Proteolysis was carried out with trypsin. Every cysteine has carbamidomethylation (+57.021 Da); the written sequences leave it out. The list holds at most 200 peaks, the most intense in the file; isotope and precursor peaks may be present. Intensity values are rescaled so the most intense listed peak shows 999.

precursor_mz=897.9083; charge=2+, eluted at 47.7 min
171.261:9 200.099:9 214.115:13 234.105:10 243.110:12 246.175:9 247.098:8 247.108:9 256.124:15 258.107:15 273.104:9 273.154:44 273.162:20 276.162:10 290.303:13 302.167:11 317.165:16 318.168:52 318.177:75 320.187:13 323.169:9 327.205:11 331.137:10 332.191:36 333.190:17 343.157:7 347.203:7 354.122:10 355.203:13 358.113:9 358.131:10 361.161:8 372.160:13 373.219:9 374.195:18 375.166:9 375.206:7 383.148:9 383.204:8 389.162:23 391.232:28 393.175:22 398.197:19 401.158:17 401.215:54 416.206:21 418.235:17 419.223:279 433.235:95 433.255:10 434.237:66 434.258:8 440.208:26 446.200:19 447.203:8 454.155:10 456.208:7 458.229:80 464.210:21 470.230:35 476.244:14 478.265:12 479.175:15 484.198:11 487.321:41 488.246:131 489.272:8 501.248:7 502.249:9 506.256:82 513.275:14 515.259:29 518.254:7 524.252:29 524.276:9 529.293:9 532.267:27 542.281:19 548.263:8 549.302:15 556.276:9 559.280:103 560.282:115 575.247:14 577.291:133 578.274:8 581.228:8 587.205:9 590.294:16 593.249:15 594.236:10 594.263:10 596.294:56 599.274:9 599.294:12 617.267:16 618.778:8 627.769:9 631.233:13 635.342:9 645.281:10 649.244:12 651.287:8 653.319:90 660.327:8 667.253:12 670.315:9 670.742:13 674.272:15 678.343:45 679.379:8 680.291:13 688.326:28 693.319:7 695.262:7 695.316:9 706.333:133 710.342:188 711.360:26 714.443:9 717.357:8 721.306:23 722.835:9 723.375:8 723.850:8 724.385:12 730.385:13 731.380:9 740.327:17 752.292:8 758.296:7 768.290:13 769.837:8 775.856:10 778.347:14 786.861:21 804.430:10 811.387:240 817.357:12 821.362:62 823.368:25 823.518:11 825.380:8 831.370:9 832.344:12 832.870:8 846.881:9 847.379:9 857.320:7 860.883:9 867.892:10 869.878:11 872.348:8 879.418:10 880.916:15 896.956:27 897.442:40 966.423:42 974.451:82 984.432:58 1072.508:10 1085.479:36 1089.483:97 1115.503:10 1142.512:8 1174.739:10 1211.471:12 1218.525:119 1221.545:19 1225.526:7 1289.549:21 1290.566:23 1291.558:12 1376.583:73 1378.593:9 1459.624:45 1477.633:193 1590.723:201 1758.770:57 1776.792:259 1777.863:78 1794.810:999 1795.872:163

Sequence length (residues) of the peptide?
Its length is 17 residues.

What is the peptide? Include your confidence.
GFLTSAEDYTGGYTGQK
Confidence: firm, 99%
Could also be: none found

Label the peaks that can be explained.
  1794.81 prec
  419.22 b4
  811.39 y8
  1590.72 y15
  1477.63 y14
  710.34 y7
  577.29 b6
  706.33 b7
  488.25 b5-H2O
  1218.53 y11
  559.28 b6-H2O
  1089.48 y10
  433.24 y4
  653.32 y6
  974.45 y9
  506.26 b5
  318.18 b3
  1376.58 y13
  821.36 b8
  984.43 b9
  596.29 y5
  401.22 b4-H2O
  678.34 a7
  1459.62 y14-H2O
  966.42 b9-H2O
  1085.48 b10
  332.19 y3
  688.33 b7-H2O
  391.23 a4
  389.16 internal-TSAE
  786.86 y15-H2O++
  1289.55 y12
  416.21 y4-NH3
  479.18 internal-AEDY
  549.30 a6
  680.29 y13-NH3++
  478.27 a5
  302.17 internal-LTS
  645.28 y12++
  860.88 y16-NH3++
  1142.51 b11
  693.32 y7-NH3